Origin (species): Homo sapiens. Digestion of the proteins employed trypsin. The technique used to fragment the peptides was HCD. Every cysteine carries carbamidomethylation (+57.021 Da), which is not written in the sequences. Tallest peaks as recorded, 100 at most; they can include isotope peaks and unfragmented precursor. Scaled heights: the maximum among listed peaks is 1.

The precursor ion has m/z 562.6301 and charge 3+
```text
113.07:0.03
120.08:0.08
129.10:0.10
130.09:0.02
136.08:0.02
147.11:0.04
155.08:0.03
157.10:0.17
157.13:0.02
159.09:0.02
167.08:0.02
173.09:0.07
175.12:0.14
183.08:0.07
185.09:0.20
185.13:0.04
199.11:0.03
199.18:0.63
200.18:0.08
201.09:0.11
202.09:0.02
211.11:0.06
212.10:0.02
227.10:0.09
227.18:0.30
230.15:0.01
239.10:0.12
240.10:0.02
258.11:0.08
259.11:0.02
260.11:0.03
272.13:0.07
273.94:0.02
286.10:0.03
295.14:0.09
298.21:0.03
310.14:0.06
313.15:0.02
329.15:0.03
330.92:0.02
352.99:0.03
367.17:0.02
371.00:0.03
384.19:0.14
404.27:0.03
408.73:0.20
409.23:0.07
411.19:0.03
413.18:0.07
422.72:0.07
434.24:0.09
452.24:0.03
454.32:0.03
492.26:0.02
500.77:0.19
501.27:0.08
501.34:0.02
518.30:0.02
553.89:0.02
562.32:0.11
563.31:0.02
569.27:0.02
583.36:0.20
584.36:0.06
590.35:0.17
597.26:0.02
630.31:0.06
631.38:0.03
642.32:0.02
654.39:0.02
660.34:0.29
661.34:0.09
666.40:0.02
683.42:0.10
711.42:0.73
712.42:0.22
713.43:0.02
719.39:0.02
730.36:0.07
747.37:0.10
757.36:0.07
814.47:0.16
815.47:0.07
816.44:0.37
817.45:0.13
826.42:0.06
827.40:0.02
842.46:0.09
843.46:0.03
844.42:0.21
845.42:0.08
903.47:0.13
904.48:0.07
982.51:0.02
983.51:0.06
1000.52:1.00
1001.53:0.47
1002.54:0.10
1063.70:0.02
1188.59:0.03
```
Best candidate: LLAEAGMPSPEWTKR
ID confidence: near certain, 99%
Modifications: none; Calculated mass: 1684.8607 Da; Error: +4.6 ppm; Share of listed intensity explained: 59%; Backbone bonds with an ion: 11 of 14; Source protein: Pseudouridylate synthase TRUB1 (TRUB1, Q8WWH5); Taxon: Homo sapiens; Neutral mass: 1684.868 Da
Peak identities:
internal PS-CO 157.10
internal LA-CO 157.13
immonium W 159.09
internal PS-H2O 167.08
internal AE-CO 173.09
y1 175.12
internal AE-H2O 183.08
internal PS 185.09
internal LA 185.13
internal PE-CO 199.11
a2 199.18
a2 isotope 200.18
internal AE 201.09
internal AE isotope 202.09
internal PE 227.10
b2 227.18
internal TK 230.15
internal EAG-H2O 240.10
internal EAG 258.11
internal EAG isotope 259.11
internal AGM 260.11
internal AEA 272.13
b3 298.21
internal AEAG 329.15
y3 404.27
y6++ 408.73
y6++ isotope 409.23
internal PSPE 411.19
internal PEW 413.18
y7++ 452.24
y8-NH3++ 492.26
y8++ 500.77
y8++ isotope 501.27
y4 590.35
y11++ 630.31
y5 719.39
y13++ 730.36
b14-H2O++ 747.37
y6 816.44
y6 isotope 817.45
y7 903.47
y7 isotope 904.48
y8-H2O 982.51
y8-NH3 983.51
y8 1000.52
y8 isotope 1001.53
y8 2nd isotope 1002.54
y10 1188.59